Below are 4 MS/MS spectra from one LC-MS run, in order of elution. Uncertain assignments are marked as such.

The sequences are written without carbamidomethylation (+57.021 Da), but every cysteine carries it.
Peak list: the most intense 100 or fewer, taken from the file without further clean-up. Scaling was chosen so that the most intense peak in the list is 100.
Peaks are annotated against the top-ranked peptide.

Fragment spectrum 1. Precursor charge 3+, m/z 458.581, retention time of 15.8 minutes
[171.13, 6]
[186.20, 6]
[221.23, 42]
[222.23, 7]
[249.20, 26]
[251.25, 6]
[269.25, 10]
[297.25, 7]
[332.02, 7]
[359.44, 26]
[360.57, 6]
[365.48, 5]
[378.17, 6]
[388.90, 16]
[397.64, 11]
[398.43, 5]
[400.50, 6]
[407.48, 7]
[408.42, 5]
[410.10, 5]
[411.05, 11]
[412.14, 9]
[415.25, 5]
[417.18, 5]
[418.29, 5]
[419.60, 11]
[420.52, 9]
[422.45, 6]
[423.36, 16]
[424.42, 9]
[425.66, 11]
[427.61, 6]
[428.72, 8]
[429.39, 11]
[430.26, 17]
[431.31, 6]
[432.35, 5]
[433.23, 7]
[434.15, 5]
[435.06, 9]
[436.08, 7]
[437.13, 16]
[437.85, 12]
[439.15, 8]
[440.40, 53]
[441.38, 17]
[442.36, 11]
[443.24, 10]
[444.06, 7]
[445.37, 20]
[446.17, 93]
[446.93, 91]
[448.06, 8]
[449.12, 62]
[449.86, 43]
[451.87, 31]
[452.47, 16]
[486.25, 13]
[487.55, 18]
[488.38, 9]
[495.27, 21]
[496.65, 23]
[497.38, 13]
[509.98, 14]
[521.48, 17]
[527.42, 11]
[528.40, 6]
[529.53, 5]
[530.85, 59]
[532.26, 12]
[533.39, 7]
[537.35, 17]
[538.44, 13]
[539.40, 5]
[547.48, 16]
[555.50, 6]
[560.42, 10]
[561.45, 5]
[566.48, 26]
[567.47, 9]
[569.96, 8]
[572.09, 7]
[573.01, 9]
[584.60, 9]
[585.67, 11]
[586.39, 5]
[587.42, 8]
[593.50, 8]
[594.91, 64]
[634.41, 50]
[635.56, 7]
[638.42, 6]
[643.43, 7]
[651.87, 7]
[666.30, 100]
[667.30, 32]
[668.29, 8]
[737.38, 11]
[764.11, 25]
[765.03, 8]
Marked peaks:
* 186.20 = b2
* 437.85 = y8 2+
* 487.55 = y9 2+
* 530.85 = y10 2+
* 566.48 = y11 2+
* 594.91 = y12 2+
* 638.42 = y6
* 651.87 = y13 2+
* 737.38 = y7
Suggested sequence: ANGASVHVGIHPSK
Posterior probability: 0.70

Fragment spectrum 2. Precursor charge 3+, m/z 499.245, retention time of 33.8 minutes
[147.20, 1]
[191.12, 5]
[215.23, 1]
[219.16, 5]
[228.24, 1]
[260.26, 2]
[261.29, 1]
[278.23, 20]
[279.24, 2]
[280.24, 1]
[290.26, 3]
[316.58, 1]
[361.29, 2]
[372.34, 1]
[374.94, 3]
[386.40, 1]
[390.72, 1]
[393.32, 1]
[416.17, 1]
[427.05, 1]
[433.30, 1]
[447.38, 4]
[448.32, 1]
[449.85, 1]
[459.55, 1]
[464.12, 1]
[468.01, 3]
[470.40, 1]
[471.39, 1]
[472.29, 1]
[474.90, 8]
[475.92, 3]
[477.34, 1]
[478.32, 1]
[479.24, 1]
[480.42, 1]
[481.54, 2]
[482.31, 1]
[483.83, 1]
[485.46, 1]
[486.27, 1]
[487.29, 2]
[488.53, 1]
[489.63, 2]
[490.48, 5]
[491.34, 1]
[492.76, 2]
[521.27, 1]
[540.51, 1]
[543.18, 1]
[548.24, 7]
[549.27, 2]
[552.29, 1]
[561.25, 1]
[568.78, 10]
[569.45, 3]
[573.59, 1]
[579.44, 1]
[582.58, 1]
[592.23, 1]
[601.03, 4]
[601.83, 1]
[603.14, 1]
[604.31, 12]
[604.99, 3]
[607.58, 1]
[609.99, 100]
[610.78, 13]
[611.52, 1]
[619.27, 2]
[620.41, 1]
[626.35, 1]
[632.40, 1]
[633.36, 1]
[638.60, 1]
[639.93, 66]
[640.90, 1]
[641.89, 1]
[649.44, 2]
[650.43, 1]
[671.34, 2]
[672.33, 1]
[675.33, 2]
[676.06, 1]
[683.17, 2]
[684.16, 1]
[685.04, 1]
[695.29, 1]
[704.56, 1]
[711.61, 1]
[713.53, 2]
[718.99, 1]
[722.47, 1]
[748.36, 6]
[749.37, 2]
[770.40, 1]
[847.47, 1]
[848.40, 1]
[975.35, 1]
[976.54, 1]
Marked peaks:
* 278.23 = y2
* 447.38 = y11 3+
* 474.90 = y8 2+
* 548.24 = b4
* 549.27 = b4 isotope
* 601.03 = b10-H2O 2+
* 609.99 = b10 2+
* 675.33 = b11 2+
Suggested sequence: RFEDAEVQKDMK
Posterior probability: 0.99
Order taken from the database: F2-D4, A5-D10

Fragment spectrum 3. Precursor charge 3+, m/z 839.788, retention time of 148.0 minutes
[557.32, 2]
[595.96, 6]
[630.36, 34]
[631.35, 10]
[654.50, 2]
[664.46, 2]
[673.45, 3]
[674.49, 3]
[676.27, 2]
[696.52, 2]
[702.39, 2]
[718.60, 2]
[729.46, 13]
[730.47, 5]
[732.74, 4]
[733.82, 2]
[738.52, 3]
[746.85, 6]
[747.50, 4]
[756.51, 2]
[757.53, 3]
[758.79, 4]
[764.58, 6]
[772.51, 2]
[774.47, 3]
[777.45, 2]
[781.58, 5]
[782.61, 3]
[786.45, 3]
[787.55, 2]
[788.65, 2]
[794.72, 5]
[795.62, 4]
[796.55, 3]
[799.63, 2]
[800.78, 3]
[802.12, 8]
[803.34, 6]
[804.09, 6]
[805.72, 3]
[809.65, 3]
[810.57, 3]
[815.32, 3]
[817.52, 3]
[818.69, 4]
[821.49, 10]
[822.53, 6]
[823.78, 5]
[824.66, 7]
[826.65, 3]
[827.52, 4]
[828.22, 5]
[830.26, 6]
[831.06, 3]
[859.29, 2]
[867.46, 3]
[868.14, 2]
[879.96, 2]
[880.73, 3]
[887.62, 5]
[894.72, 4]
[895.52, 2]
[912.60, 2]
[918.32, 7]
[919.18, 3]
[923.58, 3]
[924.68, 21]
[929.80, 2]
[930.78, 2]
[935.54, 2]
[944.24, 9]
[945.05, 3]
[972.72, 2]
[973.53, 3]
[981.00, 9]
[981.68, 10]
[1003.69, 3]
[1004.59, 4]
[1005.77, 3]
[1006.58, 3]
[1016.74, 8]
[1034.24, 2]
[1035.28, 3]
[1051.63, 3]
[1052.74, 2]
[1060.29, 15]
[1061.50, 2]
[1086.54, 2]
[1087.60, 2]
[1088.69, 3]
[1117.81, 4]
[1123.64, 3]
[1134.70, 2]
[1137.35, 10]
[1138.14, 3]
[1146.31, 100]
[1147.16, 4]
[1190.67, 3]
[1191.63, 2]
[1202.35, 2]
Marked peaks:
* 557.32 = b6
* 777.45 = y6
* 802.12 = y22 3+
* 924.68 = y16 2+
* 981.00 = y17 2+
* 1016.74 = y18 2+
* 1060.29 = y19 2+
* 1137.35 = y21-H2O 2+
* 1146.31 = y21 2+
* 1190.67 = y10
* 1191.63 = y10 isotope
Suggested sequence: LIGDSALNQLTSNPTNTIFDVKR
Posterior probability: 0.90
Order taken from the database: G3-D4, N8-N13, P14-T17, I18-R23

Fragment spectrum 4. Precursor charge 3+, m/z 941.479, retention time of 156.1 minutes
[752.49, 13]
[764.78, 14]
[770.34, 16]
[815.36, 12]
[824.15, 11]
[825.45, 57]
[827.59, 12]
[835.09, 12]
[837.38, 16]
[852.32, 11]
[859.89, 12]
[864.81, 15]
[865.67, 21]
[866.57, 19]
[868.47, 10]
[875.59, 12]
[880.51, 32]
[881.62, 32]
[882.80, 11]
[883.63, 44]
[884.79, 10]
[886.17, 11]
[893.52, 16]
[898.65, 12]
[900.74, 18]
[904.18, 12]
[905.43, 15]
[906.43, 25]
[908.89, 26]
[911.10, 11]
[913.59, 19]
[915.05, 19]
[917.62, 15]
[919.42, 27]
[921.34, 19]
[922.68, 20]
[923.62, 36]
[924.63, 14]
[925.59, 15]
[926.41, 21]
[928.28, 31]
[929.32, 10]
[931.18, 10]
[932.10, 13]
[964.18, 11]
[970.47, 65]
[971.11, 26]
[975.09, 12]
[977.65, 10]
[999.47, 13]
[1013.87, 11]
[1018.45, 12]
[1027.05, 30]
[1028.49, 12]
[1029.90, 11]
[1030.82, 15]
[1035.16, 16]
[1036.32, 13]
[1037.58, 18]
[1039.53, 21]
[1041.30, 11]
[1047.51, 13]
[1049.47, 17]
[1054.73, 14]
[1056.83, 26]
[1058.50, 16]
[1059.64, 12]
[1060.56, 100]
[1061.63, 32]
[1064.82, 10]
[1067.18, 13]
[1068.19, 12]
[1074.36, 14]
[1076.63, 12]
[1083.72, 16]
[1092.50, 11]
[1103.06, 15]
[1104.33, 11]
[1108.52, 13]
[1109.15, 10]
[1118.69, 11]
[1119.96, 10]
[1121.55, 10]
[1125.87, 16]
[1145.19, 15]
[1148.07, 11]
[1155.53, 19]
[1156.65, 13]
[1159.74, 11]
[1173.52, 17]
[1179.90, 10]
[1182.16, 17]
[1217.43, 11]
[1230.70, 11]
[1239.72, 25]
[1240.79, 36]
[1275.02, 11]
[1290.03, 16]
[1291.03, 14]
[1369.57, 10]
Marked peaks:
* 770.34 = b8
* 825.45 = b15 2+
* 883.63 = b9
* 884.79 = b9 isotope
* 970.47 = y16 2+
* 1027.05 = y17 2+
* 1060.56 = y9
* 1061.63 = y9 isotope
* 1076.63 = y18 2+
* 1159.74 = b21 2+
* 1173.52 = y10
Suggested sequence: SVGAELNVLPFCSQFIPMDVINFPK
Posterior probability: 0.90
Order taken from the database: S1-N7, P10-F15, P17-I21, N22-K25

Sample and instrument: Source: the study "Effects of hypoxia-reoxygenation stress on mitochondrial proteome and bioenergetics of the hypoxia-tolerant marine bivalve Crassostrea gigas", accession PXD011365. The specimen is from Magallana gigas. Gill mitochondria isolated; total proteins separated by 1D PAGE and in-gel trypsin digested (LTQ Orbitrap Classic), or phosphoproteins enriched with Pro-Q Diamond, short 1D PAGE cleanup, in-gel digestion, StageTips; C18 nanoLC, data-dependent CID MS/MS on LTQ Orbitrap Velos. Experimental condition: material: gill mitochondria; extract: phosphoprotein-enriched mitochondrial proteins. Proteins were subjected to digestion with trypsin. Precursor fragmentation: CID. Fragment m/z values are accurate only to about 0.5.